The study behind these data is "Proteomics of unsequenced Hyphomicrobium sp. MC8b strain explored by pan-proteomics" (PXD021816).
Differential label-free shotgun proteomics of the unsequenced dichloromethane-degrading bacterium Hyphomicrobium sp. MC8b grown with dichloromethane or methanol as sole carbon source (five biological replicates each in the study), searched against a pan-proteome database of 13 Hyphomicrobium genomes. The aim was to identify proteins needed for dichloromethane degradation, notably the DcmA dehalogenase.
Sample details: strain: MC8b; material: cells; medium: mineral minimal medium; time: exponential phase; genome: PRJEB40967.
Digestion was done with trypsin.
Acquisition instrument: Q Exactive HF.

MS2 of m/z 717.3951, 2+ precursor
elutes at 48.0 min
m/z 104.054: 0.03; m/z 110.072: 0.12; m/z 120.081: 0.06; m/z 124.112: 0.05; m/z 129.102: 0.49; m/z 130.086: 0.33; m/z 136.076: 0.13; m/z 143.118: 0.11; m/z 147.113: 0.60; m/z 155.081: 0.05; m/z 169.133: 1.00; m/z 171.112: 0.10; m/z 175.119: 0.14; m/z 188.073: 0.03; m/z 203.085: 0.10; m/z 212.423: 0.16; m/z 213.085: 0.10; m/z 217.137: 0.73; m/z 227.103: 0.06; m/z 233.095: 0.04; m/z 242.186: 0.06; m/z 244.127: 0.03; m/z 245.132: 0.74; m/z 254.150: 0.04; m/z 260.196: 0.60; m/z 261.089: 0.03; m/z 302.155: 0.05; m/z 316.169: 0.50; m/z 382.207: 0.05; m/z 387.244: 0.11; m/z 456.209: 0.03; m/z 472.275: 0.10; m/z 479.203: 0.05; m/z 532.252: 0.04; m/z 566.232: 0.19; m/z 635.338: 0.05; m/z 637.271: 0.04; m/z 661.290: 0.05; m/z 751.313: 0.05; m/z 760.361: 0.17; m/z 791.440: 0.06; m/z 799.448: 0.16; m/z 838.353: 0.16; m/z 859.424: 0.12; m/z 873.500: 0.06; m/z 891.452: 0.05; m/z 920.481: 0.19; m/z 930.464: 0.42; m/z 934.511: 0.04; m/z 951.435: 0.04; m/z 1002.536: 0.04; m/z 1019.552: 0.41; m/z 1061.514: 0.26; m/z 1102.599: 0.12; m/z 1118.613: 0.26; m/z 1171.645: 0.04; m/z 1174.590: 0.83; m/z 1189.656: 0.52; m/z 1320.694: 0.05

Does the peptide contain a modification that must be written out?
No, none.

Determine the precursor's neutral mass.
With 1.00728 as the proton mass, (m/z − 1.00728) × 2 = 1432.776 Da.

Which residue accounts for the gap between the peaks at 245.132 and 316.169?
For a gap of 71.037, the match is alanine (A), with residue mass 71.037.

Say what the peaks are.
y1 = 147.113; y2 = 260.196; y4 = 472.275; y5 = 635.338; y6 = 791.440; y7 = 920.481; y8 = 1019.552; y9 = 1118.613; y10 = 1189.656; y11 = 1320.694; b2 = 245.132; b3 = 316.169; b7 = 799.448; b10 = 1174.590; y1-H2O = 129.102; y1-NH3 = 130.086; y2-H2O = 242.186; y10-H2O = 1171.645; a2 = 217.137; int AV-CO = 143.118; int AV = 171.112; int MA = 203.085; int PD = 213.085; int MAV = 302.155; int RYPD = 532.252; immonium M = 104.054; immonium Y = 136.076

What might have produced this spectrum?
LMAVVERYPDIK (99%)

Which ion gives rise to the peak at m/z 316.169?
You are looking at b3 at m/z 316.169, which corresponds to the first 3 residues (LMA), charge 1+.